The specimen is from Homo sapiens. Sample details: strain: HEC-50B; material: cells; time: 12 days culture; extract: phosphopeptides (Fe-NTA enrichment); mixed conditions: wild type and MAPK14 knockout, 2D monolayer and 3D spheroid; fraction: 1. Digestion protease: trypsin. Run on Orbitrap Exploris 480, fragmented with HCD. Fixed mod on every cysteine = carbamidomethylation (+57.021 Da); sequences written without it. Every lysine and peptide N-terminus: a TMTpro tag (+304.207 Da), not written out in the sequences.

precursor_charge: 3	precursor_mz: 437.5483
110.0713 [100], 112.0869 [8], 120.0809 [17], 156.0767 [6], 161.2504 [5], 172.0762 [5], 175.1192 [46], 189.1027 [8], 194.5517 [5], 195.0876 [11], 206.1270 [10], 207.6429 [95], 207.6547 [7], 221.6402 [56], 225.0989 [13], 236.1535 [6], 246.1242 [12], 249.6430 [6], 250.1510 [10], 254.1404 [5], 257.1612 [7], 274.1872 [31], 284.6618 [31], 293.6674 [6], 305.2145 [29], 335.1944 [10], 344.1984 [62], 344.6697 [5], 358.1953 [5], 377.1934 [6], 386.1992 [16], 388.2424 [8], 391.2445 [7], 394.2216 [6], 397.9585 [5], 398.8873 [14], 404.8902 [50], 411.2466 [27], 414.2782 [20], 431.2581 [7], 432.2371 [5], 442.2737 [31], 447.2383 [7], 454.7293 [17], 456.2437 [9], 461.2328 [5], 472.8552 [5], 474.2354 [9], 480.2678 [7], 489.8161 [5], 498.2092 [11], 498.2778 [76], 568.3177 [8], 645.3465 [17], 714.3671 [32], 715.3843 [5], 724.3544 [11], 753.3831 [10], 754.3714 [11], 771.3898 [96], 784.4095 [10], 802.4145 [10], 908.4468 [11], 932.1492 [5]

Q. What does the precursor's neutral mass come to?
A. A neutral mass of 1309.623 Da follows from (m/z − 1.00728) × 3.

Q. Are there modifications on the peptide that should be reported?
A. Yes. Modification(s): phosphorylation on S3.

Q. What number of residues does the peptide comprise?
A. Residues: 8.

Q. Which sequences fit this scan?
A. HGS(ph)FSHVR
Confidence: secure

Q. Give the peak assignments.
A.
imm. H: 110.0713
imm. R-NH3: 112.0869
imm. F: 120.0809
y(1): 175.1192
y(3)²⁺: 206.1270
b(1)²⁺: 221.6402
internal SH: 225.0989
y(4)²⁺: 249.6430
b(2)²⁺: 250.1510
y(2)-NH3: 257.1612
y(2): 274.1872
b(3)-H3PO4²⁺: 284.6618
tag ion: 305.2145
b(4)-H3PO4²⁺: 358.1953
y(7)-H3PO4²⁺: 386.1992
y(3)-NH3: 394.2216
precursor-H3PO4³⁺: 404.8902
y(3): 411.2466
a(1): 414.2782
b(1): 442.2737
y(4)-H2O: 480.2678
y(4): 498.2778
b(3)-H3PO4: 568.3177
y(5): 645.3465
y(6)-H3PO4: 714.3671
b(4)-H3PO4: 715.3843
y(7)-H3PO4: 771.3898
b(5)-H3PO4: 802.4145

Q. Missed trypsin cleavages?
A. No site was missed.

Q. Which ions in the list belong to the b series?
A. b1 and b2.

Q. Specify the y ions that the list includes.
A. y1, y2, y3, y4 and y5.